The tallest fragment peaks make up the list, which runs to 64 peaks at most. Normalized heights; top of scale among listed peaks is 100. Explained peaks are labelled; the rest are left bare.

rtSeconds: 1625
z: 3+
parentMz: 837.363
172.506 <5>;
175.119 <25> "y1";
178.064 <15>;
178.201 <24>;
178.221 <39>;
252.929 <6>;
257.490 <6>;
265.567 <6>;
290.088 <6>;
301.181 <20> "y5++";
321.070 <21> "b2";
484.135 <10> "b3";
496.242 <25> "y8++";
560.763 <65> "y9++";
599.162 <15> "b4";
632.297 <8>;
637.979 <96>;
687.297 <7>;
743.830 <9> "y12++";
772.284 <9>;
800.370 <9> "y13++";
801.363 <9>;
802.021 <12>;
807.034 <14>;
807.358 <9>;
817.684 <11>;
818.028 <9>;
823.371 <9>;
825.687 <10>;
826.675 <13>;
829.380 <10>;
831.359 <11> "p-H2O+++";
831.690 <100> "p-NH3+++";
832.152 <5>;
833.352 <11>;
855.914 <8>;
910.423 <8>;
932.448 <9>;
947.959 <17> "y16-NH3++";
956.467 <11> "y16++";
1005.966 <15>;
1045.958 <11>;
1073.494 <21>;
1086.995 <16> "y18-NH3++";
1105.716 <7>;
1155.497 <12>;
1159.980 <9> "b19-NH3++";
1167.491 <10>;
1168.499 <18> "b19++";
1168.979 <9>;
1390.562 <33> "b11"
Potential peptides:
* C[Carbamidomethyl]C[Carbamidomethyl]YDGVRINHDETC[Carbamidomethyl]EQRAAR | 0.90
Calculated monoisotopic mass: 2509.0645 Da; Explained intensity: 47%; Observed mass: 2509.067 Da; Residues the ladder does not order: G5-R7, N9-D11, T13-E15, Q16-A19

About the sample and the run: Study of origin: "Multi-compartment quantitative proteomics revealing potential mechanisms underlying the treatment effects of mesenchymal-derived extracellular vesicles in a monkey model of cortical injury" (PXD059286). The sample was obtained from Macaca mulatta. Recorded for this sample: material: depleted plasma; health: cortical injury of primary motor cortex; time: 14 days after injury (before second infusion). Digest: trypsin. For these measurements the instrument was Orbitrap Fusion Lumos and fragmentation was done by HCD.